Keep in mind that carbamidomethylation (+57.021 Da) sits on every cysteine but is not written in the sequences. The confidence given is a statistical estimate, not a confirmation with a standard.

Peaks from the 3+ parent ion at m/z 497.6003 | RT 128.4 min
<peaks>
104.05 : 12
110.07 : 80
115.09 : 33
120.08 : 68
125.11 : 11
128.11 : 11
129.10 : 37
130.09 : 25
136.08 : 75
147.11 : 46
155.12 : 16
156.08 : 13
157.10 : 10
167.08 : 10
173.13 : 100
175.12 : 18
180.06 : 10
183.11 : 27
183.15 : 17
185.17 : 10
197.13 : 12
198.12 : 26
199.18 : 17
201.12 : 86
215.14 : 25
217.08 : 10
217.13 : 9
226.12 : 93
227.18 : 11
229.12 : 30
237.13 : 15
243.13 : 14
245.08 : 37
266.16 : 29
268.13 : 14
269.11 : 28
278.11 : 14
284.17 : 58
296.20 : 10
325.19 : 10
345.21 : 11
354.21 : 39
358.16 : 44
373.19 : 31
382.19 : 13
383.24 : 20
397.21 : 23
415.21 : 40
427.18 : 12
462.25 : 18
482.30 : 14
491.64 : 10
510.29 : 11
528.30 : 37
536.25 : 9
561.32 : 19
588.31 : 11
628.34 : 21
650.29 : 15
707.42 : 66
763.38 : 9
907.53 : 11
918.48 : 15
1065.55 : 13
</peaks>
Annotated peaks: {"147.11": "y1 +K", "284.17": "y2 +H", "415.21": "y3 +M", "528.30": "y4 +L", "1065.55": "y8", "201.12": "b2 +LS", "129.10": "y1-H2O", "130.09": "y1-NH3", "266.16": "y2-H2O", "510.29": "y4-H2O", "183.11": "b2-H2O", "173.13": "a2", "198.12": "int. PQ-CO", "199.18": "int. IL-CO", "226.12": "int. PQ", "227.18": "int. IL", "269.11": "int. MH", "278.11": "int. YN", "373.19": "int. PQF", "382.19": "int. LMH", "536.25": "int. PQFY", "650.29": "int. PQFYN", "763.38": "int. PQFYNI", "104.05": "imm. M", "110.07": "imm. H", "120.08": "imm. F", "136.08": "imm. Y"}
Rank 1: LSPQFYNILMHK
ID confidence: 0.99
Other possibilities: none
Mods: none | Formula: C70H107N17O17S | Calculated mass: 1489.7752 Da | Share of listed intensity explained: 60% | Cleavages seen: 6 of 11 | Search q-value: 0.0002 | Source protein: EF-hand domain-containing protein (CELE_M04F3.4, Q95Y96) | Protein positions: 106-117 | Organism: Caenorhabditis elegans | Stretches of unproven order: L1-S2, P3-Q4, F5-I8
Probable second peptide in the scan: LDELLSLPQVHVK, 3+, precursor 497.63. Ions: b2 229.12, b3 358.16, y3 383.24, y6 707.42, y8 907.53

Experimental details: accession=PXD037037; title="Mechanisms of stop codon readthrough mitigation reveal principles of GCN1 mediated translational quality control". Species listed for the study: Caenorhabditis elegans and Homo sapiens. Proteolytic enzyme: trypsin. Instrument: Q Exactive HF, HCD.